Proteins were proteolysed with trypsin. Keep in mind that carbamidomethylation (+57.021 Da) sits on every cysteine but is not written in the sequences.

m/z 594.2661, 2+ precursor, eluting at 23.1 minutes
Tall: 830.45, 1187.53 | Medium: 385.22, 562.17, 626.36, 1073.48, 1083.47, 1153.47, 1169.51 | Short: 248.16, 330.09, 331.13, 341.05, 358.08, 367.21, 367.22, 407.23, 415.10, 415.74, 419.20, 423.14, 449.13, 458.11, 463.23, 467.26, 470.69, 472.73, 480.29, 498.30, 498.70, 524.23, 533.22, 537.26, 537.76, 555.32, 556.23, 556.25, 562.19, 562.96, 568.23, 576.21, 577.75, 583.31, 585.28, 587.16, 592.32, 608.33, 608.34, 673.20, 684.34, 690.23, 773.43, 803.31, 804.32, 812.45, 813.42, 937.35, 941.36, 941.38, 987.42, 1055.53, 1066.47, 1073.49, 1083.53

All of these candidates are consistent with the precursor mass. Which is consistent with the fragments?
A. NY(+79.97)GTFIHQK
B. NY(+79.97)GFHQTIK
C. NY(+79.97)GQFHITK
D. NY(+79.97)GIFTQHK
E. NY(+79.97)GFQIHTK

Choice E (NY(+79.97)GFQIHTK).

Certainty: 99%
What each peak is: y2 (248.16) | y3 (385.22) | y4 (498.30) | y5 (626.36) | y6 (773.43) | y7 (830.45) | y7++ (415.74) | y8 (1073.48) | b2 (358.08) | b3 (415.10) | b4 (562.17) | b5 (690.23) | b6 (803.31) | b7++ (470.69) | y3-H2O (367.21) | y4-H2O (480.29) | y5-H2O (608.34) | y7-H2O (812.45) | y7-NH3 (813.42) | b2-NH3 (341.05) | b5-NH3 (673.20) | a2 (330.09) | precursor (1187.53)